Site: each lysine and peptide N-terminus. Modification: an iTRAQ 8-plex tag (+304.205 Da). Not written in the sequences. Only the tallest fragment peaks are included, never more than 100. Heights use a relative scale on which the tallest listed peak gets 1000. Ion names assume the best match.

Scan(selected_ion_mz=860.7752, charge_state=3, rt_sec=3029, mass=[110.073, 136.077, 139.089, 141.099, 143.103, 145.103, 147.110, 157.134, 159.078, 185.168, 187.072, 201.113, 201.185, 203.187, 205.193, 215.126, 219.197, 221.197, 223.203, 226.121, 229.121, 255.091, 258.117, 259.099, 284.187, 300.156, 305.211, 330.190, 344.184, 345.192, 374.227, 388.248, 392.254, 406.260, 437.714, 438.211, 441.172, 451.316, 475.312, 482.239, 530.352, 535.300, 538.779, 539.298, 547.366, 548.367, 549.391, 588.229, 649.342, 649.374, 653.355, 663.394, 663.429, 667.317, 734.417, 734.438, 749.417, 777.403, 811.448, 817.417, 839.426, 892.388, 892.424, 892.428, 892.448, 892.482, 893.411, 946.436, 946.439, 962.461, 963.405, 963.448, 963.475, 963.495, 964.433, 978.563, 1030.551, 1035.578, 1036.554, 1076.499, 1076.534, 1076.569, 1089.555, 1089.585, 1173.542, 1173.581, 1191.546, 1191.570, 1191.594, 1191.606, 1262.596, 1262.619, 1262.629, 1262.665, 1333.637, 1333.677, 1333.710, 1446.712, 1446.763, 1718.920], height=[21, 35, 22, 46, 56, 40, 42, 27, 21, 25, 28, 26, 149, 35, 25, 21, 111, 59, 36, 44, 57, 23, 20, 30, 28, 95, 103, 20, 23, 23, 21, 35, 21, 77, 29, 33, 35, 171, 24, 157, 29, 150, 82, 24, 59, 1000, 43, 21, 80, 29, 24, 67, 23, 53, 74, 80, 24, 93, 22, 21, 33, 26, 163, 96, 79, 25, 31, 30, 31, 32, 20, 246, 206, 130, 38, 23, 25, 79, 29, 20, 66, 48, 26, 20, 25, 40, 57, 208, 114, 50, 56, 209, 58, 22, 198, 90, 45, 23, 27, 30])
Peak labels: [(548.37, "y2"), (1262.62, "b9"), (1191.57, "b8"), (963.48, "b6"), (1333.64, "b10"), (451.32, "y1"), (535.30, "b2"), (305.21, "intact tag"), (892.43, "b5"), (300.16, "int(DAI)"), (777.40, "b4"), (649.34, "b3"), (734.44, "y4"), (1035.58, "y7"), (406.26, "b1"), (663.39, "y3"), (1076.57, "b7"), (1173.58, "b8-H2O"), (946.44, "b6-NH3"), (187.07, "int(DA)"), (1446.76, "b11"), (978.56, "y6"), (159.08, "int(DA-CO)")]
Shortlist:
#1 TENQDAIDAAIVGMLADPK (confidence 99%)
Chemical formula: C97[13C]14H186N28[15N]2O37S
Calculated mass: 2579.3726 Da
Precursor error: -26.7 ppm
Cleavages seen: 17 of 18
Neutral mass: 2579.304 Da
Order not fixed by the main ion series: M14-L15

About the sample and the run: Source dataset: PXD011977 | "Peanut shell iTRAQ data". Sample from Arachis hypogaea. Experimental condition: run type: fraction series; material: shell; extract: high-pH reversed-phase peptide fraction; itraq channels: mixed treatment conditions. Digestion protease: trypsin. Note that the instrument was TripleTOF 5600.